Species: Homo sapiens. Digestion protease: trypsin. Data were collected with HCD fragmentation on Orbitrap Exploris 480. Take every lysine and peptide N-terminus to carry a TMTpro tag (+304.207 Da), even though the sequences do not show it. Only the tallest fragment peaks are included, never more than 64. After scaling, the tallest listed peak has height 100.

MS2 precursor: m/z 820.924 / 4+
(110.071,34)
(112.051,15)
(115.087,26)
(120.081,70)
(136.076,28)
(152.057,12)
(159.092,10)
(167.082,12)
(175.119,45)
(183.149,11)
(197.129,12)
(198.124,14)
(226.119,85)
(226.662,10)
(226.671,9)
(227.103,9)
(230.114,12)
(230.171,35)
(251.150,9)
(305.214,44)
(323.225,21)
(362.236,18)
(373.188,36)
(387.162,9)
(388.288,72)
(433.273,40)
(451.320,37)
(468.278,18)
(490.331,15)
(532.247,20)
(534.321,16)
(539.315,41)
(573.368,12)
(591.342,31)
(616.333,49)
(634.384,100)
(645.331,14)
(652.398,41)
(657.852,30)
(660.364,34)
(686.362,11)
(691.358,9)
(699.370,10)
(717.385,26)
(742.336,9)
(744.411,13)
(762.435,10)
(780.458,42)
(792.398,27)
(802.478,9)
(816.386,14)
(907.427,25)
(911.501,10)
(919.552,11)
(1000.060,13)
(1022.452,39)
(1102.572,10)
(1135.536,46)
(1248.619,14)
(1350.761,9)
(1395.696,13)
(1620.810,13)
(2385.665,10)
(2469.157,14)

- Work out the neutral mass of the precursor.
  3279.667 Da, where the mass equals 4 times (m/z − 1.00728).

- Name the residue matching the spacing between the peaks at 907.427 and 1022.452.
  The spacing comes out at 115.025. That corresponds to aspartate (D), residue mass 115.027.

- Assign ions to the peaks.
  y1 +R = 175.119, y4 +QND = 532.247, y5 +I = 645.331, y6 +F = 792.398, y7 +D = 907.427, y8 +D = 1022.452, y9 +L = 1135.536, y10 +I = 1248.619, y11 +F = 1395.696, y13 +PQ = 1620.810, b1 +G = 362.236, b2 +A = 433.273, b3 +T = 534.321, b4 +G = 591.342, b5 +C[Trioxidation] = 742.336, b7++ +GK = 616.333, b9++ +TT = 717.385, y3-NH3 = 387.162, b8-H2O++ = 657.852, int ATG = 230.114, int PQF = 373.188, imm(F) = 120.081, cleaved tag = 305.214

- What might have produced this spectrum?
  GATGC[Trioxidation]GKTTQVPQFILDDFIQNDR - very likely, 90%

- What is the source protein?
  ATP-dependent RNA helicase A (DHX9, Q08211), residues 411 to 434.

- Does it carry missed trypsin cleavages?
  The sequence shows 1: after K7.

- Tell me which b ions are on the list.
  b1, b2, b3, b4, b5, b7 and b9.

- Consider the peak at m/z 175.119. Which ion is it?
  At m/z 175.119 the ion is y1, which denotes the last residue (R), charge 1+.